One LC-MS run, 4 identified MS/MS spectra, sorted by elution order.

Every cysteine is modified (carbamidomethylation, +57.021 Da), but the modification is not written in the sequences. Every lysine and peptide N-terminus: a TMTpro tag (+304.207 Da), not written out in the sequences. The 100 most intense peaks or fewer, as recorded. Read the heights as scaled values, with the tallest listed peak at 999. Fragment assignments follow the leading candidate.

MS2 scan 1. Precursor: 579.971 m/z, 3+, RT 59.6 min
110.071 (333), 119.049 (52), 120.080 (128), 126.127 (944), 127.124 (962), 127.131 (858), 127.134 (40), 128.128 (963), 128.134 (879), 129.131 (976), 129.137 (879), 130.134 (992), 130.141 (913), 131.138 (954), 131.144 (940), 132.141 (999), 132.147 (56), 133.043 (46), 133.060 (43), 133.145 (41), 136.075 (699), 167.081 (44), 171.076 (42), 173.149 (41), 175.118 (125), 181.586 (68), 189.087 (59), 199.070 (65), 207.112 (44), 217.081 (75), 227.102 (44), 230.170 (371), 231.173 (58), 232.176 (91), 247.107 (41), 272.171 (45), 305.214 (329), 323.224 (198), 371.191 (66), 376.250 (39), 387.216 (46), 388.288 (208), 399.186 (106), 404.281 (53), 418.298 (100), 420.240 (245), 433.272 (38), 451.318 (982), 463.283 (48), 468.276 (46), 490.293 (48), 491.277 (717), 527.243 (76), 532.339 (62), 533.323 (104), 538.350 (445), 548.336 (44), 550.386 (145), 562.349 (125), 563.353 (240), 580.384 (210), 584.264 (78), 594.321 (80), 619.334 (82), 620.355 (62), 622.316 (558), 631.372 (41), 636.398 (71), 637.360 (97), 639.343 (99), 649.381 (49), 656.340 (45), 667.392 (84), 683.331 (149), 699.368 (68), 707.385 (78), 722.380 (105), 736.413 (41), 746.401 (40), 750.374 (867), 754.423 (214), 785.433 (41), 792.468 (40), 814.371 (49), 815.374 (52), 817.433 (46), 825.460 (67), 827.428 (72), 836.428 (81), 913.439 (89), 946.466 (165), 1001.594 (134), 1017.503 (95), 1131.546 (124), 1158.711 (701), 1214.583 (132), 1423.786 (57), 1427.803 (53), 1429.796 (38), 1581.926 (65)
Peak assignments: 451.32 is y1 +K, 538.35 is y2 +S, 667.39 is y3 +E, 754.42 is y4 +S, 825.46 is y5 +A, 420.24 is b1 +D, 491.28 is b2 +A, 622.32 is b3 +M, 750.37 is b4 +Q, 913.44 is b5 +Y, 649.38 is y3-18, 736.41 is y4-18, 463.28 is a2, 594.32 is a3, 722.38 is a4, 189.09 is internal SE-28, 199.07 is internal SE-18, 217.08 is internal SE, 136.08 is imm(Y), 305.21 is intact tag, 126.13 is reporter, 127.12 is reporter, 127.13 is reporter, 127.13 is reporter, 128.13 is reporter, 128.13 is reporter, 129.13 is reporter, 129.14 is reporter, 130.13 is reporter, 130.14 is reporter, 131.14 is reporter, 131.14 is reporter, 132.14 is reporter, 132.15 is reporter, 133.15 is reporter
Top candidate: DAMQYASESK, probability 0.99

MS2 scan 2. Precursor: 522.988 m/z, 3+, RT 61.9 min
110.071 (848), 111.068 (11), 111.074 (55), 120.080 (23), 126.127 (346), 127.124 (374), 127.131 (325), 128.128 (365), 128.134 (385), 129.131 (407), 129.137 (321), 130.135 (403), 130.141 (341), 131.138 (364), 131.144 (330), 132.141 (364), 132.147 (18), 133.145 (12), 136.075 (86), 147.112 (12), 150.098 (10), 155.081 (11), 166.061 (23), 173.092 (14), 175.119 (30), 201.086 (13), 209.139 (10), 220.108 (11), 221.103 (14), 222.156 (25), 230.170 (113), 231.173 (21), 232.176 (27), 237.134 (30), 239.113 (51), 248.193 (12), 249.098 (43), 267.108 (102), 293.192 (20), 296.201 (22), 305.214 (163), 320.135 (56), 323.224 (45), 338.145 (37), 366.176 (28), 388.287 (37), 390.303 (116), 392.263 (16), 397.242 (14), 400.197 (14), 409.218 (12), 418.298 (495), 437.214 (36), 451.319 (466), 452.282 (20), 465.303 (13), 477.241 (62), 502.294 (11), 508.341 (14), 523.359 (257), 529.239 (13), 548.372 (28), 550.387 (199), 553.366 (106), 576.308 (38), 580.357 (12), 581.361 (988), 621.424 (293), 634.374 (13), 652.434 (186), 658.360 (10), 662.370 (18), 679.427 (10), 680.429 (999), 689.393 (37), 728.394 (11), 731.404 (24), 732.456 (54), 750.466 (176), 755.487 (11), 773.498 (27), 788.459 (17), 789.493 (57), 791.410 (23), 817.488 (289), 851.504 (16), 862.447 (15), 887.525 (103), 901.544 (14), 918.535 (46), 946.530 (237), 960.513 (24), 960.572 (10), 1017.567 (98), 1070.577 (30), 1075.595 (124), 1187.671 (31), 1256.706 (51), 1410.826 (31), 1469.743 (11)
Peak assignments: 451.32 is y1 +K, 550.39 is y2 +V, 621.42 is y3 +A, 750.47 is y4 +E, 887.53 is y5 +H, 418.30 is b1 +L, 581.36 is b2 +Y, 680.43 is b3 +V, 817.49 is b4 +H, 946.53 is b5 +E, 1017.57 is b6 +A, 732.46 is y4-18, 390.30 is a1, 553.37 is a2, 652.43 is a3, 789.49 is a4, 918.54 is a5, 173.09 is internal EA-28, 201.09 is internal EA, 209.14 is internal VH-28, 237.13 is internal VH, 239.11 is internal HE-28, 249.10 is internal HE-18, 267.11 is internal HE, 320.14 is internal HEA-18, 338.15 is internal HEA, 366.18 is internal VHE, 400.20 is internal YVH, 437.21 is internal VHEA, 529.24 is internal YVHE, 110.07 is imm(H), 136.08 is imm(Y), 305.21 is intact tag, 126.13 is reporter, 127.12 is reporter, 127.13 is reporter, 128.13 is reporter, 128.13 is reporter, 129.13 is reporter, 129.14 is reporter, 130.14 is reporter, 130.14 is reporter, 131.14 is reporter, 131.14 is reporter, 132.14 is reporter, 132.15 is reporter, 133.15 is reporter, 111.07 is imm(H) 13C
Top candidate: LYVHEAVK, probability 0.99

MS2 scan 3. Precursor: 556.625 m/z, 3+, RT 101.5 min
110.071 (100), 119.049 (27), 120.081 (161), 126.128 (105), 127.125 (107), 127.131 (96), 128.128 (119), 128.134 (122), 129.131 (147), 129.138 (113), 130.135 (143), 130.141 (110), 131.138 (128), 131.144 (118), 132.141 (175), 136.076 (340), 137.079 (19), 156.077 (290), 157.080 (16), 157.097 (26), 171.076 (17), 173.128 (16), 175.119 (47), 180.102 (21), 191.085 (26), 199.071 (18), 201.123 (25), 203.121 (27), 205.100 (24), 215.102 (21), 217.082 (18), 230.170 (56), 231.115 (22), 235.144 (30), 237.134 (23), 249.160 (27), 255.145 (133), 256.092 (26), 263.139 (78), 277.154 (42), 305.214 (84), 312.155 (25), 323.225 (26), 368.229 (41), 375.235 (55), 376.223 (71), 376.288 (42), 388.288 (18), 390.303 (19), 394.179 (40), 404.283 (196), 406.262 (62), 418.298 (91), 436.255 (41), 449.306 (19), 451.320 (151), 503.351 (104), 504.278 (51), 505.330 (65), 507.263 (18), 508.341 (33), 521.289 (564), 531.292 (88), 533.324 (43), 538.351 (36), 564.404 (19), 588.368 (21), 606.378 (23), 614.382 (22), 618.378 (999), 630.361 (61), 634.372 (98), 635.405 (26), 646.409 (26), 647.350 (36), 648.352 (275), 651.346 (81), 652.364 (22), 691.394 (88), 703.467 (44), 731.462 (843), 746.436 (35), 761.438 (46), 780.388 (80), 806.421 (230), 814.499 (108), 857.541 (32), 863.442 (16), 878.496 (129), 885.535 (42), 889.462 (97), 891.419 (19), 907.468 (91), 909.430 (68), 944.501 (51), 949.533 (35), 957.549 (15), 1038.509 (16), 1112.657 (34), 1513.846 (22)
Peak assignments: 156.08 is y1 +H, 255.15 is y2 +V, 368.23 is y3 +L, 531.29 is y4 +Y, 630.36 is y5 +V, 406.26 is b1 +T, 521.29 is b2 +D, 634.37 is b3 +I, 691.39 is b4 +G, 806.42 is b5 +D, 907.47 is b6 +T, 1038.51 is b7 +M, 237.13 is y2-18, 889.46 is b6-18, 606.38 is a3, 376.22 is internal VYL, 394.18 is internal MVY, 507.26 is internal MVYL, 110.07 is imm(H), 136.08 is imm(Y), 305.21 is intact tag, 126.13 is reporter, 127.13 is reporter, 127.13 is reporter, 128.13 is reporter, 128.13 is reporter, 129.13 is reporter, 129.14 is reporter, 130.14 is reporter, 130.14 is reporter, 131.14 is reporter, 131.14 is reporter, 132.14 is reporter, 137.08 is imm(Y) 13C, 157.08 is y1 13C
Top candidate: TDIGDTMVYLVH, probability 0.99

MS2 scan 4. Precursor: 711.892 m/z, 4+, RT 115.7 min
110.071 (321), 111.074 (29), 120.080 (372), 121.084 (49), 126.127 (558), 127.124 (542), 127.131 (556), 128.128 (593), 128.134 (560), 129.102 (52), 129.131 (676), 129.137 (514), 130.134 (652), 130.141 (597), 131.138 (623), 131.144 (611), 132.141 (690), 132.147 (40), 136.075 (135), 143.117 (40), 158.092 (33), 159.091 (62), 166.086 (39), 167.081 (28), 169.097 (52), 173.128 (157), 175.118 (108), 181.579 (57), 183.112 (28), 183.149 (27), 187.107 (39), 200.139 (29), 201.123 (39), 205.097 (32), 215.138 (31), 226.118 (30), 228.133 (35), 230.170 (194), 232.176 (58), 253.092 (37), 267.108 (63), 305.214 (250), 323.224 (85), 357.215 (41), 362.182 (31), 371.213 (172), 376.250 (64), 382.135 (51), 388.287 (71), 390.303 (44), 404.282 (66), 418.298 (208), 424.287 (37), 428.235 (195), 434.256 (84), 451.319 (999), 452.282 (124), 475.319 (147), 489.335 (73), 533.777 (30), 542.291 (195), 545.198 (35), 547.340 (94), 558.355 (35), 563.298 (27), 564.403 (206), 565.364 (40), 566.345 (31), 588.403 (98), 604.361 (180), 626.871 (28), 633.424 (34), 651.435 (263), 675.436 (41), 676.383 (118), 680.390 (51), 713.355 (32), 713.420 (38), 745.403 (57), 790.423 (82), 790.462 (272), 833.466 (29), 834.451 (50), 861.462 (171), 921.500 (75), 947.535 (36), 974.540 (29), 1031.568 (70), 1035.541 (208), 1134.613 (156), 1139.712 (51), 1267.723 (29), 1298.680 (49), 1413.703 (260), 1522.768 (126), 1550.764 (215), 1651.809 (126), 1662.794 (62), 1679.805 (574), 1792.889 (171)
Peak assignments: 451.32 is y1 +K, 564.40 is y2 +L, 651.44 is y3 +S, 418.30 is b1 +L, 475.32 is b2 +G, 588.40 is b3 +L, 675.44 is b4 +S, 790.46 is b5 +D, 921.50 is b6 +M, 1035.54 is b7 +N, 1134.61 is b8 +V, 633.42 is y3-18, 390.30 is a1, 357.22 is internal GVSL, 382.14 is internal DHE, 545.20 is internal YDHE, 110.07 is imm(H), 120.08 is imm(F), 136.08 is imm(Y), 305.21 is intact tag, 126.13 is reporter, 127.12 is reporter, 127.13 is reporter, 128.13 is reporter, 128.13 is reporter, 129.13 is reporter, 129.14 is reporter, 130.13 is reporter, 130.14 is reporter, 131.14 is reporter, 131.14 is reporter, 132.14 is reporter, 132.15 is reporter, 111.07 is imm(H) 13C, 121.08 is imm(F) 13C
Top candidate: LGLSDMNVYDHELVFGVSLK, probability 0.99

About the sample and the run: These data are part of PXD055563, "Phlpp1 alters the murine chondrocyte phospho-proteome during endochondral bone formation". The sample under study is from Mus musculus. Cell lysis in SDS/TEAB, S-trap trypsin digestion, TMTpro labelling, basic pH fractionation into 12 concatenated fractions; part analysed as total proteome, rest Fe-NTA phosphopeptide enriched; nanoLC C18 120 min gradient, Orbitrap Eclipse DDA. Recorded for this sample: material: chondrocytes; extract: total protein (unenriched); fraction: 12. Protein digestion was performed with trypsin.